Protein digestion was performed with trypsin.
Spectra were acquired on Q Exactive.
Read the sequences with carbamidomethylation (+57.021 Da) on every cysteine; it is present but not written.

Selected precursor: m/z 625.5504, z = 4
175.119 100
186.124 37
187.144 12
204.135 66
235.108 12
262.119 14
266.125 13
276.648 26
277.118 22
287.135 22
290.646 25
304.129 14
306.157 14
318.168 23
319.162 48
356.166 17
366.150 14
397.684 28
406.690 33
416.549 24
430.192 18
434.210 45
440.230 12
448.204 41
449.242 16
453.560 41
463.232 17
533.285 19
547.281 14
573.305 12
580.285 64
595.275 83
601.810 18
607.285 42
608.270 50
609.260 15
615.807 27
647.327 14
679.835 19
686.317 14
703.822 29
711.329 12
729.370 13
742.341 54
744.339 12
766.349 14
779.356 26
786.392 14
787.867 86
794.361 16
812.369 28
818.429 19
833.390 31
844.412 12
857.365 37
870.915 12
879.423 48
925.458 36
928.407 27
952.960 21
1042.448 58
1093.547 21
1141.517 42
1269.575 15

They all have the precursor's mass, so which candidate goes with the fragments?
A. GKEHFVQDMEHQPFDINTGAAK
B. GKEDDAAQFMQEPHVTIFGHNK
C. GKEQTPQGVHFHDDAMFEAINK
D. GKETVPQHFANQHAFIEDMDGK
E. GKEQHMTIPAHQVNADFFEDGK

Answer E: GKEQHMTIPAHQVNADFFEDGK. In terms of matched b and y ions, the counts are 3 for A, 2 for B, 5 for C, 4 for D and 32 for E.

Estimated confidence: confident, 99%
Assigned peaks: 186.124 b2, 204.135 y2, 266.125 int(QH), 277.118 int(FE), 290.646 b5²⁺, 306.157 int(PAH), 319.162 y3, 356.166 b6²⁺, 397.684 b7-H2O²⁺, 406.690 b7²⁺, 430.192 y4-H2O, 434.210 int(PAHQ), 448.204 y4, 453.560 b12³⁺, 463.232 b8²⁺, 533.285 int(PAHQV), 547.281 b10²⁺, 580.285 b5, 595.275 y5, 615.807 b11²⁺, 647.327 int(PAHQVN), 679.835 b12²⁺, 686.317 y18³⁺, 703.822 y12²⁺, 711.329 b6, 729.370 b13²⁺, 742.341 y6, 779.356 y14-NH3²⁺, 786.392 b14²⁺, 787.867 y14²⁺, 794.361 b7-H2O, 812.369 b7, 844.412 y15²⁺, 857.365 y7, 870.915 b16-NH3²⁺, 879.423 b16²⁺, 925.458 b8, 928.407 y8, 952.960 b17²⁺, 1042.448 y9, 1093.547 b10, 1141.517 y10, 1269.575 y11